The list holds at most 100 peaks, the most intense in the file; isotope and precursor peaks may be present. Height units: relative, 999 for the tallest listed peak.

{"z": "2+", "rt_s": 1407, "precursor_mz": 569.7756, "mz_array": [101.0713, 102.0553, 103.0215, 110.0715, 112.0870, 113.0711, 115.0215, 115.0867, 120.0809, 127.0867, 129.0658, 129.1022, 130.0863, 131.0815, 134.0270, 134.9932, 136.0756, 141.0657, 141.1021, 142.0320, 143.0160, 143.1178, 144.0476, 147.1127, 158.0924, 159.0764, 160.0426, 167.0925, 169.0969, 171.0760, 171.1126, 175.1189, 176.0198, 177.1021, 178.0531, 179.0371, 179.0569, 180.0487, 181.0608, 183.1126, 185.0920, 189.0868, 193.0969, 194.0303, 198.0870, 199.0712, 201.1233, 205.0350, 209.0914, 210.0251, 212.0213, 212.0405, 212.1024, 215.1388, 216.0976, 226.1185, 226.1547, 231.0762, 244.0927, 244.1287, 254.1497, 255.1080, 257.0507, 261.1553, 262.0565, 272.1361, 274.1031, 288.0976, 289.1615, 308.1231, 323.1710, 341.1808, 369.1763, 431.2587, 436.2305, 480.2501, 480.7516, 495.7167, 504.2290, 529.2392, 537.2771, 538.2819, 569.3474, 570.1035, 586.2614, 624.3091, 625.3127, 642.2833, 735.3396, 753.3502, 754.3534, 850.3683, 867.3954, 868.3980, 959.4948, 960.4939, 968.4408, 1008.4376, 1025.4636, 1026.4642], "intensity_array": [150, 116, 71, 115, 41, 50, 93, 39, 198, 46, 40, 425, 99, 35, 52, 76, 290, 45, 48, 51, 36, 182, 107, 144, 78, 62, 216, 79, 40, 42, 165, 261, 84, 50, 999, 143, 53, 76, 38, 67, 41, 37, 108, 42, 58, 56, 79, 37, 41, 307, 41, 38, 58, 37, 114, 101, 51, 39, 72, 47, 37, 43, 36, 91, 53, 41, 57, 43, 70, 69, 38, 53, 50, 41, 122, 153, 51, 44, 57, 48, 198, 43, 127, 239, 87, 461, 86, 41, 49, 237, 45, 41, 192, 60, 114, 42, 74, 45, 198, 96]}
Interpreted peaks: 175.1189 y1 +R, 289.1615 y2 +N, 436.2305 y3 +F, 537.2771 y4 +T, 624.3091 y5 +S, 753.3502 y6 +E, 867.3954 y7 +N, 968.4408 y8 +T, 1025.4636 y9 +G, 171.1126 b2 +LG, 158.0924 y1-NH3, 272.1361 y2-NH3, 735.3396 y6-H2O, 850.3683 y7-NH3, 1008.4376 y9-NH3, 504.2290 y9-H2O++, 254.1497 b3-H2O, 369.1763 b4-NH3, 143.1178 a2, 102.0553 E immonium, 112.0870 R-NH3 immonium, 120.0809 F immonium, 538.2819 y4 isotope, 625.3127 y5 isotope, 754.3534 y6 isotope, 868.3980 y7 isotope, 1026.4642 y9 isotope
Candidate peptides:
1. LGTNESTFNR 99%
Mods: none
Monoisotopic mass: 1137.5415 Da
Precursor error: -4.2 ppm
Backbone bonds with an ion: 9 of 9
Measured neutral mass: 1137.537 Da

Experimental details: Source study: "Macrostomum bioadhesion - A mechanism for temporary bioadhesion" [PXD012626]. The biological source of the sample is Macrostomum lignano. Sample details: strain: DV1; material: adhesive footprints. Proteolytic enzyme: trypsin. Instrument: Q Exactive; fragmentation: HCD.